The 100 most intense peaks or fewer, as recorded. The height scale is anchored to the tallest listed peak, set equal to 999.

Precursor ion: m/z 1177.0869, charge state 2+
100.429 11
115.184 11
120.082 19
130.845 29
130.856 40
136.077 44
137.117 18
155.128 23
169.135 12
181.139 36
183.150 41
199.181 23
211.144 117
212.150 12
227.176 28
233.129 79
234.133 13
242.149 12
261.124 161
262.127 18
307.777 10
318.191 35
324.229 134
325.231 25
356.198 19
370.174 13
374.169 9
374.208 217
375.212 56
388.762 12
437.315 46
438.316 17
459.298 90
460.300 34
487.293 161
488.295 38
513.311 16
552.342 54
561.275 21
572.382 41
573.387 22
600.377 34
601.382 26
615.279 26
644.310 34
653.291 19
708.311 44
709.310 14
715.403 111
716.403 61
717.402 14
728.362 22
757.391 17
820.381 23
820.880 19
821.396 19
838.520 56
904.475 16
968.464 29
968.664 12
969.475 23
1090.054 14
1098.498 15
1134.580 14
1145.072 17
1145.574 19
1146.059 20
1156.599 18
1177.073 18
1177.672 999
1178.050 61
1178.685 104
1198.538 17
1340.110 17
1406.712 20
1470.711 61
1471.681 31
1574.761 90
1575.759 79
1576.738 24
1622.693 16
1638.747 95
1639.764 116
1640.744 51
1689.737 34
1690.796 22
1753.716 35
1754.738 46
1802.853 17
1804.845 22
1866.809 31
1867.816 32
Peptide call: YPLIIDPSGQATEFIM[Oxidation]NEYK[Label:13C(6)15N(2)] (prob. 99%)
Chemical formula: C101[13C]6H161N21[15N]2O34S | Monoisotopic mass: 2352.1439 Da | Share of listed intensity explained: 48% | Bonds covered: 11 of 19 | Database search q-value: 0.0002 | From protein: Cytoplasmic dynein 1 heavy chain 1 (DYNC1H1, Q14204) | Observed mass: 2352.159 Da | Order not fixed by the main ion series: Y1-P2, P7-E13, N17-E18
Ions assigned: immonium F 120.082 | immonium Y 136.077 | y1-H2O 137.117 | y1 155.128 | a2 233.129 | a2 iso1 234.133 | b2 261.124 | b2 iso1 262.127 | y2 318.191 | internal PLI 324.229 | internal PLI iso1 325.231 | b3-H2O 356.198 | internal PSGQ 370.174 | b3 374.208 | b3 iso1 375.212 | internal PLII 437.315 | internal PLII iso1 438.316 | a4 459.298 | a4 iso1 460.300 | b4 487.293 | b4 iso1 488.295 | internal PLIID 552.342 | y4 561.275 | a5 572.382 | a5 iso1 573.387 | b5 600.377 | b5 iso1 601.382 | y5-CH4SO 644.310 | y5 708.311 | y5 iso1 709.310 | b6 715.403 | b6 iso1 716.403 | b6 iso2 717.402 | y6 821.396 | y7 968.464 | y7 iso1 969.475 | prec 2+ 1177.073 | y14-CH4SO 1574.761 | y14-CH4SO iso1 1575.759 | y14 1638.747 | y14 iso1 1639.764

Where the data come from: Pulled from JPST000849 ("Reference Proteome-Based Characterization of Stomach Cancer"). Sample origin: Homo sapiens. Experimental condition: strain: SNU-16; material: cells; health: stomach cancer; fraction: fraction 6. Proteolysis was carried out with trypsin. The instrument was Q Exactive, and the fragmentation method was HCD.